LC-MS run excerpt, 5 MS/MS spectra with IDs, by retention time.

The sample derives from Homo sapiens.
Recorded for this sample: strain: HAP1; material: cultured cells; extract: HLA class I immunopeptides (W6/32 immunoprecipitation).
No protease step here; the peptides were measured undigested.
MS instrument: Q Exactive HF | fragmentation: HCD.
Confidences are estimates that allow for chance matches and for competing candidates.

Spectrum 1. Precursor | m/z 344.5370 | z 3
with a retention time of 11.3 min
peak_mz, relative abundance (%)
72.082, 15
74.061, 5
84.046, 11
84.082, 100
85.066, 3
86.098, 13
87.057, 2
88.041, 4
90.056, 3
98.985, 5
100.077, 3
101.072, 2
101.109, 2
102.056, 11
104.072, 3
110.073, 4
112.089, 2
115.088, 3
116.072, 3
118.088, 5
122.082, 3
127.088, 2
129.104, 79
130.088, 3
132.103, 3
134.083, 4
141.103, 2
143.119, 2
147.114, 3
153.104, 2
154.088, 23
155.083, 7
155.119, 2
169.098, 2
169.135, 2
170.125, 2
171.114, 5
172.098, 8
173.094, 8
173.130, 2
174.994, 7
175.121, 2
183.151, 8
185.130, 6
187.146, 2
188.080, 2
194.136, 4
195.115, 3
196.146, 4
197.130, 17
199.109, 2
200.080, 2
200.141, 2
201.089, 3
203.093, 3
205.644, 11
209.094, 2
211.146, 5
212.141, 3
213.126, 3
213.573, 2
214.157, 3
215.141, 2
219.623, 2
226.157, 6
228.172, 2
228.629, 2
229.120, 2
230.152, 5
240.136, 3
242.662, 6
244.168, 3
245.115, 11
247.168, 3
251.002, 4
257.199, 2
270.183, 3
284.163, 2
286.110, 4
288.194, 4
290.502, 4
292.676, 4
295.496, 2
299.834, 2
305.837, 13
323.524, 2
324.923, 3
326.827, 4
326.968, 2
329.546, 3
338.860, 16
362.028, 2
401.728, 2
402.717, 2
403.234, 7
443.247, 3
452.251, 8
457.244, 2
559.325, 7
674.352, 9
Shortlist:
* KTKDGVREV, high
Measured neutral mass: 1030.589 Da | Order taken from the database: G5-V6, R7-E8
Matched peaks:
imm(V) 72.082
imm(T) 74.061
imm(E-H2O) 84.046
imm(K-NH3) 84.082
imm(D) 88.041
y1-H2O 100.077
a1 101.109
imm(E) 102.056
imm(R-NH3) 112.089
y1 118.088
b3-NH3^2+ 171.114
b2-H2O 212.141
b2-NH3 213.126
b4-NH3^2+ 228.629
y2-H2O 229.120
b2 230.152
p-NH3^3+ 338.860
y7^2+ 401.728
y3 403.234
y8-H2O^2+ 443.247
y8^2+ 452.251
y5 559.325
y6 674.352

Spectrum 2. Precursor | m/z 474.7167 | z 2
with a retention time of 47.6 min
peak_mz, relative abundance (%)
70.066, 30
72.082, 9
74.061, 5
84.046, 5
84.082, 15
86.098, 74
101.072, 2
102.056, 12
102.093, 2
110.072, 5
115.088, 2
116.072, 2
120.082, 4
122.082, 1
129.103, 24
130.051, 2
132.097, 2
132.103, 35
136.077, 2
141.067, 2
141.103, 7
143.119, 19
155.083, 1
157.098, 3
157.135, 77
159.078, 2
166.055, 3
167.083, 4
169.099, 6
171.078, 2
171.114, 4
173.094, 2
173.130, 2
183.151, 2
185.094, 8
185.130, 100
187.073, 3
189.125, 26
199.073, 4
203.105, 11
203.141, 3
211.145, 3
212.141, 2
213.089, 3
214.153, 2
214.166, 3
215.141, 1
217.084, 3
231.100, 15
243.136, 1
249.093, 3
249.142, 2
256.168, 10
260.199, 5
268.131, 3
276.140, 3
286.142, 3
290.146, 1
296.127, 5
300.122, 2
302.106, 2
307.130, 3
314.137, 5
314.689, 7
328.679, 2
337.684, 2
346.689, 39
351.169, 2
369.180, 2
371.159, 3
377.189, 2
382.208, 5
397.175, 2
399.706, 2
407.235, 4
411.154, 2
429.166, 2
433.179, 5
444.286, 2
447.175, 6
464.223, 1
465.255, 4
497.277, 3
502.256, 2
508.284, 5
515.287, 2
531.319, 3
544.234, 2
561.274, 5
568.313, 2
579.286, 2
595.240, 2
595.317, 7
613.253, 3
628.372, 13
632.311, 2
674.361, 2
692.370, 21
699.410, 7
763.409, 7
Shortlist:
* TETDPSEGL, very high
Measured neutral mass: 947.419 Da | Order taken from the database: T1-E2, T3-D4, S6-E7
Matched peaks:
imm(P) 70.066
a1 74.061
imm(E-H2O) 84.046
imm(L/I) 86.098
imm(E) 102.056
y1 132.103
y2-H2O 171.114
y2 189.125
a2 203.105
b2-H2O 213.089
b2 231.100
int DPS 300.122
b3-H2O 314.137
int PSEG 371.159
b4-H2O 429.166
b4 447.175
y5 502.256
b5 544.234
b6-H2O 613.253

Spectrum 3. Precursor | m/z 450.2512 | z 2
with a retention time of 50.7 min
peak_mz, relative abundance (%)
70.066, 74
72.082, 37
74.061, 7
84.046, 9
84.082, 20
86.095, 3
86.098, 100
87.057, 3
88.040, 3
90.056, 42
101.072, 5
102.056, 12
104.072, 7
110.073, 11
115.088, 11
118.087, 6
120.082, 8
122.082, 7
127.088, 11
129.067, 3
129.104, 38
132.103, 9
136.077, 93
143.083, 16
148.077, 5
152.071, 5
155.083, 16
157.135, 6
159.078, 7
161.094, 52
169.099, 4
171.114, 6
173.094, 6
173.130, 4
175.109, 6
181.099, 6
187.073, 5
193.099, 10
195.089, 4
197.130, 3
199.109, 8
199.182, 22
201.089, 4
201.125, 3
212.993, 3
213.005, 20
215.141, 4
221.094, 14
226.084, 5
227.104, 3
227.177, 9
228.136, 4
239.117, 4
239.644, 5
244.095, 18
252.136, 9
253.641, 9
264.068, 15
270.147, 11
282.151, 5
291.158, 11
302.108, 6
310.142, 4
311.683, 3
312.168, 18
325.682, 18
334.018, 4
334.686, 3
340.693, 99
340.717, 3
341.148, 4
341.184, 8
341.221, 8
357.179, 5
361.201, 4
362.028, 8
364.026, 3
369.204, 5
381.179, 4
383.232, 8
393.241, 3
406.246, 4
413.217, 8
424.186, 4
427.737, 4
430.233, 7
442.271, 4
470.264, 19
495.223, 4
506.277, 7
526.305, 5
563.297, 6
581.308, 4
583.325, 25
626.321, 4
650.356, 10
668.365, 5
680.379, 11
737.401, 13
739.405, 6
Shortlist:
* IINEPTAAA, high
Measured neutral mass: 898.488 Da | Order taken from the database: P5-T6
Matched peaks:
imm(P) 70.066
imm(T) 74.061
imm(E-H2O) 84.046
imm(L/I) 86.098
imm(N) 87.057
y1 90.056
imm(E) 102.056
y2-H2O 143.083
y2 161.094
a2 199.182
b2 227.177
int PTA-H2O 252.136
int PTA 270.147
int NEP 341.148
int PTAA 341.184
b3 341.221
int INE 357.179
y5 430.233
a4 442.271
b4 470.264
b6-H2O 650.356
b6 668.365
b7 739.405

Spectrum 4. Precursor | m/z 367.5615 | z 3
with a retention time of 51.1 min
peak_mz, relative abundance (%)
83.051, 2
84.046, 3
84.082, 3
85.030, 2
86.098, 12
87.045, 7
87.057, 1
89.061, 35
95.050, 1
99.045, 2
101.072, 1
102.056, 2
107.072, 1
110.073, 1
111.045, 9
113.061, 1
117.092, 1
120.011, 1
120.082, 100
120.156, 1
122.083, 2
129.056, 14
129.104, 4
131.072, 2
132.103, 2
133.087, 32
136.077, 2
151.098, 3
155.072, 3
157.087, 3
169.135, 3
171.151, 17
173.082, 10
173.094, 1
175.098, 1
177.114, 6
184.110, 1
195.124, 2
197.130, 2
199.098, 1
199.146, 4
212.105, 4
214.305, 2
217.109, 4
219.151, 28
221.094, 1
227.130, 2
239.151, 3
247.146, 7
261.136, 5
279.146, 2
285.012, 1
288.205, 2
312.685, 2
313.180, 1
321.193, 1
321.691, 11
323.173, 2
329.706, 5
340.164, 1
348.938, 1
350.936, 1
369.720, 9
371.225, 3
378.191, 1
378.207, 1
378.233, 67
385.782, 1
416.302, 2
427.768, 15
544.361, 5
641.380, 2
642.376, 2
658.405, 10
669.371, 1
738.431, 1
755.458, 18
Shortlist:
* FVVPNQKRL, very high
Measured neutral mass: 1099.663 Da | Order taken from the database: F1-V2
Matched peaks:
imm(Q-NH3) 84.046
imm(K-NH3) 84.082
imm(L/I) 86.098
imm(N) 87.057
imm(Q) 101.072
imm(F) 120.082
y1 132.103
int VP-CO 169.135
int VV-CO 171.151
int PN-CO 184.110
int VP 197.130
int VV 199.146
int PN 212.105
a2 219.151
b2 247.146
y2 288.205
y5-NH3^2+ 321.193
y5^2+ 329.706
int PNQ 340.164
y6-NH3^2+ 369.720
y6^2+ 378.233
y3 416.302
y7^2+ 427.768
y4 544.361
y5-NH3 641.380
y5 658.405
y6-NH3 738.431
y6 755.458

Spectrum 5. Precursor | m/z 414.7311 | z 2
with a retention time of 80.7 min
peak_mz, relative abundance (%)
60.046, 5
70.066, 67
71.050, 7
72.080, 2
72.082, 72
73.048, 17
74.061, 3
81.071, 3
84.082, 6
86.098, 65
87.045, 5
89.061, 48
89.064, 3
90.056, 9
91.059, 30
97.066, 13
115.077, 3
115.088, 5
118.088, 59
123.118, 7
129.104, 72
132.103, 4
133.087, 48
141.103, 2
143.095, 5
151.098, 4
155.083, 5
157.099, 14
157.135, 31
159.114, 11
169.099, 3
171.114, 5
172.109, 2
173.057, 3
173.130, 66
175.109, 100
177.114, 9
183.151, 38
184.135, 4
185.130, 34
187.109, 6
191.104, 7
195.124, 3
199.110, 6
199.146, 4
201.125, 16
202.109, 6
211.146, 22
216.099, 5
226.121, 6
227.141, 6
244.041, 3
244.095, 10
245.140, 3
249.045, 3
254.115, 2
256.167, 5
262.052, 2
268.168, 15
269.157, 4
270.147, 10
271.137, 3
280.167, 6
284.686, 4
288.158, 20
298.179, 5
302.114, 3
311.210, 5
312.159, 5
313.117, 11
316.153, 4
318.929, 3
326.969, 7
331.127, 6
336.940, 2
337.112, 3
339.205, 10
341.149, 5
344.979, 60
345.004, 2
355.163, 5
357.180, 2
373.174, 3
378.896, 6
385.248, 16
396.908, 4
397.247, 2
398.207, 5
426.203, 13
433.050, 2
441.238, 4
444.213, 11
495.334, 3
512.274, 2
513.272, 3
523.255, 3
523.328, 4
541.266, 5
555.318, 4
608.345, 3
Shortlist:
* SLDGAPIGV, high
* TVDQPLGV, very low
Another sequence also explains some of the peaks.
Measured neutral mass: 827.448 Da | Order taken from the database: S1-L2
Matched peaks, assuming the first:
a1 60.046
imm(P) 70.066
imm(V) 72.080
imm(L/I) 86.098
y1 118.088
y2-H2O 157.099
a2 173.130
y2 175.109
b2 201.125
int GAP 226.121
int DGA 244.095
int PIG 268.168
a3 288.158
b3 316.153
int GAPI 339.205
int DGAP 341.149
b4-H2O 355.163
int LDGA 357.180
b4 373.174
y4 385.248
b5-H2O 426.203
b5 444.213
a6 513.272
b6-H2O 523.255
b6 541.266